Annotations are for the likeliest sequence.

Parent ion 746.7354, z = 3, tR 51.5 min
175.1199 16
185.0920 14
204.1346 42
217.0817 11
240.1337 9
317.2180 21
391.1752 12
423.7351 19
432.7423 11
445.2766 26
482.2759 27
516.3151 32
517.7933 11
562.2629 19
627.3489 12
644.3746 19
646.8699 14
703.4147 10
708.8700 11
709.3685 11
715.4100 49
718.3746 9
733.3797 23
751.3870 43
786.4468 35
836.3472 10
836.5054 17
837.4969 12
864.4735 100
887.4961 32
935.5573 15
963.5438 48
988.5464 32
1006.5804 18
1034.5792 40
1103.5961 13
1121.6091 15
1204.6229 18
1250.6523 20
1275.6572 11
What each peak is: y2 (204.13), int(SE) (217.08), y3 (317.22), b8-H2O++ (423.74), b8++ (432.74), y5 (445.28), b9++ (482.28), y6 (516.32), b10++ (517.79), y7-NH3 (627.35), y7 (644.37), y8 (715.41), b7-H2O (733.38), b7 (751.39), y9 (786.45), b8 (864.47), y10 (887.50), b9 (963.54), y11 (988.55), a10 (1006.58), b10 (1034.58), b11-H2O (1103.60), b11 (1121.61), y13 (1204.62), b12 (1250.65), y14 (1275.66)
Proposed peptide: RGVFFGSIVASETTAAQAGAIGK (almost certain)
Molecular formula: C99H160N28O31
Precursor error: +1.8 ppm
Protein's organism: Frankia alni
Stretches of unproven order: R1-S7, G19-A20, G22-K23

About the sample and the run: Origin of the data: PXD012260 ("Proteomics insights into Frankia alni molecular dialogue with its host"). Sample from Frankia alni ACN14a. Sample details: strain: ACN14a. The protein sample was treated with trypsin for digestion. Acquisition instrument: Q Exactive.